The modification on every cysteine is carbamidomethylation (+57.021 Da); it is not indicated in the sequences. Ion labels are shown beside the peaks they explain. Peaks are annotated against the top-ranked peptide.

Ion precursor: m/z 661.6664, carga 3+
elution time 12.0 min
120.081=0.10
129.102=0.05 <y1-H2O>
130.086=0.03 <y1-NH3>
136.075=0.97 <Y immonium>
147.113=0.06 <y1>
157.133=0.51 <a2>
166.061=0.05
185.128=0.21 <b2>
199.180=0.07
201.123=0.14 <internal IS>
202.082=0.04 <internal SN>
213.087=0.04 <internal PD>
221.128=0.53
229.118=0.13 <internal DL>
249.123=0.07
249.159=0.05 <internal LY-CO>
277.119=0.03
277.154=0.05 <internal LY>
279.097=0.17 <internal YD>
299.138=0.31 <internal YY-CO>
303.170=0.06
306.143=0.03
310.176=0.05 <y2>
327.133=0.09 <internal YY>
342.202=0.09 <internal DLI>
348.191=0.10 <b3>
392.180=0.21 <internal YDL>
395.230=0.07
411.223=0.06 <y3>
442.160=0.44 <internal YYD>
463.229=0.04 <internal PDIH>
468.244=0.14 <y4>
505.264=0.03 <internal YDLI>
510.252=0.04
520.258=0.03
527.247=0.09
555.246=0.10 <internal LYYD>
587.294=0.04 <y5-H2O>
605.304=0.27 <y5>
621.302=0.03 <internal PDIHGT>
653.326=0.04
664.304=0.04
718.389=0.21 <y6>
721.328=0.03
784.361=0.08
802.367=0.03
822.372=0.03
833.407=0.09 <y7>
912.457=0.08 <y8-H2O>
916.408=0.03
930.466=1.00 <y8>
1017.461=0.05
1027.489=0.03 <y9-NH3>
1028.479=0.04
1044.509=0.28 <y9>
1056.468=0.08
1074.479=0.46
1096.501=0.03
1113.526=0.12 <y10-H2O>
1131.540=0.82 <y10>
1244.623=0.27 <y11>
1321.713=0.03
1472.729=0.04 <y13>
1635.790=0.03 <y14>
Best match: ALYYDLISNPDIHGTYK, probability 0.99
PTMs: none
Calculated mass: 1981.9785 Da
Precursor error: -0.6 ppm
Intensity explained: 78%
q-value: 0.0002
Measured neutral mass: 1981.977 Da

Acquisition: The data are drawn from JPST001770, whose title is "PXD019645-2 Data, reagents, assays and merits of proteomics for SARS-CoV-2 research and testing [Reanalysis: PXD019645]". Peptides were generated by digestion with trypsin. Acquired on Orbitrap Fusion Lumos.